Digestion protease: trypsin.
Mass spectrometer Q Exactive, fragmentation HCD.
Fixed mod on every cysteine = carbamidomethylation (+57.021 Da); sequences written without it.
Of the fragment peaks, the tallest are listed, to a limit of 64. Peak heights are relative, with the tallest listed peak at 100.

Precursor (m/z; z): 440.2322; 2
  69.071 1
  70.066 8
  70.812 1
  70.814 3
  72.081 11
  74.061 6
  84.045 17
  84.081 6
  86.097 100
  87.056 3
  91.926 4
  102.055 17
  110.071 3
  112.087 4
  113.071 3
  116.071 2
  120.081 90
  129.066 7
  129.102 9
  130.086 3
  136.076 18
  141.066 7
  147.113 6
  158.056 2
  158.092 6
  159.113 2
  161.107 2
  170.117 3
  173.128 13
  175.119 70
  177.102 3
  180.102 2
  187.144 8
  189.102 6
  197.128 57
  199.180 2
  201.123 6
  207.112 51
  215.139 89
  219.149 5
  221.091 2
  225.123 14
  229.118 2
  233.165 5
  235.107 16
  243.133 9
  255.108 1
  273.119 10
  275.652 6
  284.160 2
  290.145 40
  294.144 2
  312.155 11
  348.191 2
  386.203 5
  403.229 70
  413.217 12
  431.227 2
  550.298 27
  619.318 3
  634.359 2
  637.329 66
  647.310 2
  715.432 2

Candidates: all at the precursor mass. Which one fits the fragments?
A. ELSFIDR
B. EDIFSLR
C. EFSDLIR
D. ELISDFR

Candidate A. b and y ion matches: 7 for A, 1 for B, 1 for C and 3 for D.

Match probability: 99%
Peak assignments: 84.045 is imm(E-H2O), 86.097 is imm(L/I), 102.055 is a1, 112.087 is imm(R-NH3), 120.081 is imm(F), 158.092 is y1-NH3, 173.128 is internal LS-CO, 175.119 is y1, 201.123 is internal LS, 207.112 is internal SF-CO, 215.139 is a2, 225.123 is b2-H2O, 229.118 is internal ID, 235.107 is internal SF, 243.133 is b2, 273.119 is y2-NH3, 275.652 is y4++, 290.145 is y2, 312.155 is b3-H2O, 348.191 is internal LSF, 386.203 is y3-NH3, 403.229 is y3, 431.227 is precursor-H2O++, 550.298 is y4, 619.318 is y5-H2O, 637.329 is y5